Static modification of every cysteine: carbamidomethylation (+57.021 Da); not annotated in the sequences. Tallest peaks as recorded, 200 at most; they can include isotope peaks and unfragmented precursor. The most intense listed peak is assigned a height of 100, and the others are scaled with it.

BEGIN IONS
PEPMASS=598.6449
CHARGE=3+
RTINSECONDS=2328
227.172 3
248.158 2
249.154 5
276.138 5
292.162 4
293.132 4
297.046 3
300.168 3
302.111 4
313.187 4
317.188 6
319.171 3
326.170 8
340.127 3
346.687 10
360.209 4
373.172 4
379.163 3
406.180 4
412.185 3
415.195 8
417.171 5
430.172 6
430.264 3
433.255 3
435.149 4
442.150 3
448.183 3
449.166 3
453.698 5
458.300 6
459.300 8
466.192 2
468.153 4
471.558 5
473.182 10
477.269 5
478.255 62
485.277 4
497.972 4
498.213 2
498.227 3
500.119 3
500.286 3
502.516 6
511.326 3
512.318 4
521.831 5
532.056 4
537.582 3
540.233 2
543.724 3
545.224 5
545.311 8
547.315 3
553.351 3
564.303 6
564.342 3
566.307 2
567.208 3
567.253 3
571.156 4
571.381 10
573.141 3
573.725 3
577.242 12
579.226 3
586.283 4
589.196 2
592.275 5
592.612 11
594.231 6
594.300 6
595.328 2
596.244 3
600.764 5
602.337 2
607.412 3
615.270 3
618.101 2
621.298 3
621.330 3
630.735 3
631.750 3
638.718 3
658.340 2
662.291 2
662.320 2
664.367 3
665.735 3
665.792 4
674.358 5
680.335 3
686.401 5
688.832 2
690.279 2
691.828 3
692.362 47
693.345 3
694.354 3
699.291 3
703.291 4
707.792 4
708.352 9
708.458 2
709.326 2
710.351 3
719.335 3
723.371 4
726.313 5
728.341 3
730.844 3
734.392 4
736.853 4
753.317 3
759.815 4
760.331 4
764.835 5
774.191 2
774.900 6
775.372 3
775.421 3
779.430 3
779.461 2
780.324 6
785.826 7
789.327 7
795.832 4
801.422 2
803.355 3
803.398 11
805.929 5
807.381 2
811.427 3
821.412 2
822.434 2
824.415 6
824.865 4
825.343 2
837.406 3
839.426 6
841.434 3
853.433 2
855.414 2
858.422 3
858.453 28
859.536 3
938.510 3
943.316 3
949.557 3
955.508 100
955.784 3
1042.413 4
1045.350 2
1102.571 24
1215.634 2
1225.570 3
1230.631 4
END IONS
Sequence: LLSSYQFPGDDIPITK
ID confidence: very high, 99%
Runners-up: none close
Molecular formula: C83H128N18O26
Calculated mass: 1792.9247 Da
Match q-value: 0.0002
From protein: Elongation factor Tu (tufA, Q99QM0)
Protein positions: 157-172
Protein's organism: Caulobacter vibrioides
Neutral mass: 1792.913 Da
Order not shown by the fragments: S3-Y5, P13-I14, T15-K16
Labelled peaks: 248.158 -> y2, 458.300 -> y4, 571.381 -> y5, 686.401 -> y6, 801.422 -> y7, 858.453 -> y8, 955.508 -> y9, 478.255 -> y9 2+, 1102.571 -> y10, 1230.631 -> y11, 227.172 -> b2, 564.303 -> b5, 692.362 -> b6, 839.426 -> b7, 841.434 -> y8-NH3, 688.832 -> y12-NH3 2+, 775.372 -> y14-H2O 2+, 674.358 -> b6-H2O, 821.412 -> b7-H2O, 664.367 -> a6, 811.427 -> a7, 326.170 -> DIP internal, 466.192 -> SSYQ internal

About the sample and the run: The sample derives from Caulobacter vibrioides NA1000. Proteolysis was carried out with trypsin. Acquisition was done on timsTOF Pro.